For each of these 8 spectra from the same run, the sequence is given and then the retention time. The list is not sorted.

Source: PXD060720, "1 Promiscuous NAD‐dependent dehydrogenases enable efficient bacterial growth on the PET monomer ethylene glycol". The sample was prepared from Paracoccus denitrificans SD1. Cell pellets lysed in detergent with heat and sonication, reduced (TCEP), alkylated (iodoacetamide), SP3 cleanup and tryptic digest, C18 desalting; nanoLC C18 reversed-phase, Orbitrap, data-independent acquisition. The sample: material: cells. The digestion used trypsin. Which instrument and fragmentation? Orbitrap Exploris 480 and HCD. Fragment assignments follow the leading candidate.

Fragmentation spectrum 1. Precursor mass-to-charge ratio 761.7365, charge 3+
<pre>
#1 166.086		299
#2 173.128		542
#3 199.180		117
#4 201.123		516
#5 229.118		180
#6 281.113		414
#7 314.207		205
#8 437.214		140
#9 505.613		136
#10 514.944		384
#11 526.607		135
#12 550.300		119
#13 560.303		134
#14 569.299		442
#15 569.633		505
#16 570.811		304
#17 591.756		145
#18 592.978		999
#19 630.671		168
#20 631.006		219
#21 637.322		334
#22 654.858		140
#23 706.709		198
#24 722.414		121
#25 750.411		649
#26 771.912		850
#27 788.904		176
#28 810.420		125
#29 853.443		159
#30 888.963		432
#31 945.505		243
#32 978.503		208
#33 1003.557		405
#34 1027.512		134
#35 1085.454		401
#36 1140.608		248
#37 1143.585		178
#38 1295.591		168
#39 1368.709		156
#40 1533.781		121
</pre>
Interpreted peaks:
y(1)	166.086
y(2)	281.113
y(10)	1143.585
y(14)	1533.781
b(2)	201.123
b(3)	314.207
b(7)	750.411
b(10)	1003.557
b(11)	1140.608
b(11)(2+)	570.811
b(13)(2+)	654.858
b(15)(2+)	771.912
b(16)(2+)	853.443
b(17)(2+)	888.963
b(18)(2+)	945.505
y(5)-H2O	560.303
a(2)	173.128
a(7)	722.414
int. LD	229.118
int. LADH	437.214
Call: SLLADHLPGVHPAPHYALLDF
Certainty: confident, 99%
Competing matches: nothing close
RT: 93.5 min

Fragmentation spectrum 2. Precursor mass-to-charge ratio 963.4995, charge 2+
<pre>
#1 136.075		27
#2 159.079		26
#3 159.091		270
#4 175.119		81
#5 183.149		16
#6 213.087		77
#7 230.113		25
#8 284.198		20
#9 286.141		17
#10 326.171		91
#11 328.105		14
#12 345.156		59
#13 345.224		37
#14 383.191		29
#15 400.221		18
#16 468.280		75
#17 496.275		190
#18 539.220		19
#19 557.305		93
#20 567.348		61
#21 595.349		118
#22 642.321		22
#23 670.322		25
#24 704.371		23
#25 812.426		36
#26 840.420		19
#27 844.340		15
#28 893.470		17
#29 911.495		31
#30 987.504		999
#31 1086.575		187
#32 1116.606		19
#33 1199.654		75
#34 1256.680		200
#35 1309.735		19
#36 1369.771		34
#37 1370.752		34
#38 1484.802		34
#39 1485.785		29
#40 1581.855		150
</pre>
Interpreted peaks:
y(1)	175.119
y(3)	345.224
y(5)	557.305
y(6)	704.371
y(8)	987.504
y(9)	1086.575
y(10)	1199.654
y(11)	1256.680
y(12)	1369.771
y(13)	1484.802
y(14)	1581.855
b(2)	159.079
b(3)	345.156
b(6)	670.322
b(8)	840.420
b(5)-H2O	539.220
a(6)	642.321
a(8)	812.426
int. PD	213.087
int. LGL	284.198
int. DLG	286.141
int. PDL	326.171
int. PDLG	383.191
int. PDLGL	496.275
int. PDLGLV	595.349
W immonium	159.091
Call: TGWPDLGLVPWFPDAVR
Certainty: confident, 99%
Competing matches: nothing close
RT: 111.9 min

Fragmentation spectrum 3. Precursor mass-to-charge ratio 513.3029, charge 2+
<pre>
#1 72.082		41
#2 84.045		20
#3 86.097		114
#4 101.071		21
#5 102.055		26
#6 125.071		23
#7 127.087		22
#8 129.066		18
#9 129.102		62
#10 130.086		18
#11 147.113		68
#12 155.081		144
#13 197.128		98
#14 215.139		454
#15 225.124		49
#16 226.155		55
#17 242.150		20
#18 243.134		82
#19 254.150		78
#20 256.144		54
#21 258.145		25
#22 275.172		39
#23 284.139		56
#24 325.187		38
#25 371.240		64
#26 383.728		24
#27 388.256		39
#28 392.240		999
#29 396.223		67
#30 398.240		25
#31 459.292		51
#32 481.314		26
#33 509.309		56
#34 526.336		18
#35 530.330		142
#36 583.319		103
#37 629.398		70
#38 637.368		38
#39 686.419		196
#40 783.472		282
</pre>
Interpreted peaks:
y(1)	147.113
y(2)	275.172
y(3)	388.256
y(4)	459.292
y(5)	530.330
y(6)	629.398
y(7)	686.419
y(8)	783.472
y(8)(2+)	392.240
b(2)	243.134
y(1)-H2O	129.102
y(1)-NH3	130.086
y(2)-NH3	258.145
y(8)-NH3(2+)	383.728
b(2)-H2O	225.124
a(1)	102.055
a(2)	215.139
int. PG-CO	127.087
int. PG	155.081
int. LQ	242.150
int. PGV	254.150
int. PGVA	325.187
int. PGVAA	396.223
int. PGVAAL	509.309
V immonium	72.082
E-H2O immonium	84.045
L/I immonium	86.097
Q immonium	101.071
Call: ELPGVAALQK
Certainty: confident, 99%
Competing matches: nothing close
RT: 47.4 min

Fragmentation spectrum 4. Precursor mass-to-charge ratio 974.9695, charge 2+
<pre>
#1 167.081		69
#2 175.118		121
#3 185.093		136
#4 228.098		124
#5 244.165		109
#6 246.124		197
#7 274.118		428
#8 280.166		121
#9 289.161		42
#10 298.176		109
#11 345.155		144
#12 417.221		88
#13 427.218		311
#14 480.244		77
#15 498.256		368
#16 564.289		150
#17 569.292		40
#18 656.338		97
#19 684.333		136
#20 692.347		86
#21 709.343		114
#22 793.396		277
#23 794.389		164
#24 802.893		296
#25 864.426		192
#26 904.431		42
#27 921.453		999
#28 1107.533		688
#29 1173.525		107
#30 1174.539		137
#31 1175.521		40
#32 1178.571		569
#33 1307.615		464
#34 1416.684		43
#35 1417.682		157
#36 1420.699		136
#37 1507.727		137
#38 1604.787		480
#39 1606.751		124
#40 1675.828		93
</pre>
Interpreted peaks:
y(1)	175.118
y(2)	289.161
y(3)	417.221
y(4)	564.289
y(5)	692.347
y(6)	793.396
y(7)	864.426
y(8)	921.453
y(9)	1107.533
y(10)	1178.571
y(11)	1307.615
y(12)	1420.699
y(13)	1507.727
y(14)	1604.787
y(14)(2+)	802.893
y(15)	1675.828
b(2)	274.118
b(3)	345.155
y(8)-NH3	904.431
y(14)-NH3(2+)	794.389
a(2)	246.124
int. PS-H2O	167.081
int. PS	185.093
int. PSL-H2O	280.166
int. PSL	298.176
int. PSLE	427.218
int. PSLEA	498.256
int. PSLEAW	684.333
Call: SWAPSLEAWGATQFQNR
Certainty: confident, 99%
Competing matches: nothing close
RT: 82.4 min

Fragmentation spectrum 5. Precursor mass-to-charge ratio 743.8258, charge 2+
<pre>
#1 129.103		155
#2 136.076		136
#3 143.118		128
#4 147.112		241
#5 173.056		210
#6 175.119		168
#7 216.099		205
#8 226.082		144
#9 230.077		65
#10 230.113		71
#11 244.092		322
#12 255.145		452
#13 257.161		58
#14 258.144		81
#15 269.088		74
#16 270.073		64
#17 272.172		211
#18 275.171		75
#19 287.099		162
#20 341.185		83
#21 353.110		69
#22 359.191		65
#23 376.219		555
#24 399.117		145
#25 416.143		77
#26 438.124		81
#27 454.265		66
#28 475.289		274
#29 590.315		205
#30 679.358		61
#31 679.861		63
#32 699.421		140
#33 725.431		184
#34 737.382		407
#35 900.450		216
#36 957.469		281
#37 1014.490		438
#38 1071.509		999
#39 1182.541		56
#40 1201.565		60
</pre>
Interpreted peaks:
y(1)	147.112
y(2)	275.171
y(3)	376.219
y(4)	475.289
y(5)	590.315
y(6)	737.382
y(7)	900.450
y(8)	957.469
y(9)	1014.490
y(10)	1071.509
b(2)	173.056
b(3)	287.099
b(4)	416.143
y(1)-H2O	129.103
y(2)-H2O	257.161
y(2)-NH3	258.144
y(3)-NH3	359.191
y(11)-H2O	1182.541
b(3)-H2O	269.088
b(3)-NH3	270.073
b(4)-NH3	399.117
int. NE-CO	216.099
int. NE-H2O	226.082
int. DN	230.077
int. TQ	230.113
int. NE	244.092
Y immonium	136.076
Call: GDNEGGGYFDVTQK
Certainty: confident, 99%
Competing matches: nothing close
RT: 36.7 min

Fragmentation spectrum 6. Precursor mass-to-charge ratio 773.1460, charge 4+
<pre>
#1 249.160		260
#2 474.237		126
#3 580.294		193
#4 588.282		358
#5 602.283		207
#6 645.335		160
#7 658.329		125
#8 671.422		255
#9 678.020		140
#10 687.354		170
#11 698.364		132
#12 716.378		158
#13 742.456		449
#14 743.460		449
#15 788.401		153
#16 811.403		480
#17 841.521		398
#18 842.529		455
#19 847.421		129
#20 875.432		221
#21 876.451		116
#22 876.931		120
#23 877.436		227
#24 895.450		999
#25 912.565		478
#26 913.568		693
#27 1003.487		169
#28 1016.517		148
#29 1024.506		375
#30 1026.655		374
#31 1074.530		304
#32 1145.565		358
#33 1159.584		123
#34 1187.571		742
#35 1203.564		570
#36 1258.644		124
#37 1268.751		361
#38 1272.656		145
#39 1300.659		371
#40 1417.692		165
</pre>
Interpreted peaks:
y(4)	474.237
y(5)	588.282
y(6)	687.354
y(7)	788.401
y(8)	875.432
y(9)	1003.487
y(10)	1074.530
y(11)	1145.565
y(12)	1258.644
y(13)(2+)	698.364
y(15)(2+)	811.403
y(17)(2+)	895.450
b(7)	877.436
b(8)	1024.506
b(9)	1187.571
b(10)	1300.659
a(9)	1159.584
a(10)	1272.656
int. PAPEHL	645.335
Call: YSILDREFYIPAPEHLAAQSTVNNQGR
Certainty: probable, 90%
Competing matches: nothing close
Another precursor seems to contribute: LYGGQLAVAGNIIVR [z=2] - y(6) 671.422, y(7) 742.456, y(8) 841.521, y(9) 912.565
RT: 76.8 min

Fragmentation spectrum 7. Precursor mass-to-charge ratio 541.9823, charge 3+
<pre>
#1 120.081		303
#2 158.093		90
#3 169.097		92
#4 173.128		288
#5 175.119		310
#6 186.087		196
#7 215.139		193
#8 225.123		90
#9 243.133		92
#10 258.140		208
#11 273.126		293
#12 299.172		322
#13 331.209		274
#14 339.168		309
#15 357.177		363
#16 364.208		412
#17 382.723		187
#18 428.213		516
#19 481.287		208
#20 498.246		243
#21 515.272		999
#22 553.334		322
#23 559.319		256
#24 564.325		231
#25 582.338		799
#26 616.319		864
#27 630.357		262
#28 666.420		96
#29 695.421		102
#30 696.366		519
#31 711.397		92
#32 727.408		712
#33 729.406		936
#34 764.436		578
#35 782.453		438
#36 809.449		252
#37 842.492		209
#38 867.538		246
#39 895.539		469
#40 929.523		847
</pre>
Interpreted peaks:
y(1)	175.119
y(4)	515.272
y(4)(2+)	258.140
y(5)	616.319
y(6)	729.406
y(7)	842.492
y(8)	929.523
b(4)	481.287
b(5)	582.338
b(6)	695.421
b(7)	782.453
b(8)	895.539
y(1)-NH3	158.093
y(4)-NH3	498.246
y(6)-H2O	711.397
b(5)-H2O	564.325
b(7)-H2O	764.436
b(7)-H2O(2+)	382.723
a(8)	867.538
int. TL	215.139
Call: RLPNTLSILTPGWR
Certainty: confident, 99%
Competing matches: nothing close
RT: 80.0 min

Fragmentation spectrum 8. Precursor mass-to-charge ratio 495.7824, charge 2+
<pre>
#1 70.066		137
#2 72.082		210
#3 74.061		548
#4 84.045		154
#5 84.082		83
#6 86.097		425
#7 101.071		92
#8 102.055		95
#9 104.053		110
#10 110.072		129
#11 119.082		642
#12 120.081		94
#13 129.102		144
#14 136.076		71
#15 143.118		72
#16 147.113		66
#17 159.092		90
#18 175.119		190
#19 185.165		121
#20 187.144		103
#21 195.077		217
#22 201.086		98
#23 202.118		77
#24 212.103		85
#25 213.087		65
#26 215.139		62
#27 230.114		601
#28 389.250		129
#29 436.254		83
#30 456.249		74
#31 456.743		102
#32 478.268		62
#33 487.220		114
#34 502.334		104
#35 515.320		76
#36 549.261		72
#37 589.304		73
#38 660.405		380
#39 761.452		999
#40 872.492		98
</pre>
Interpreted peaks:
y(1)	175.119
y(3)	389.250
y(4)	502.334
y(6)	660.405
y(7)	761.452
b(2)	230.114
y(8)-H2O(2+)	436.254
b(2)-H2O	212.103
b(2)-NH3	213.087
a(1)	74.061
a(2)	202.118
int. TL-CO	187.144
int. TL	215.139
Q-NH3 immonium	84.045
L/I immonium	86.097
Q immonium	101.071
Call: TQTGTLTIR
Certainty: confident, 99%
Competing matches: nothing close
RT: 25.6 min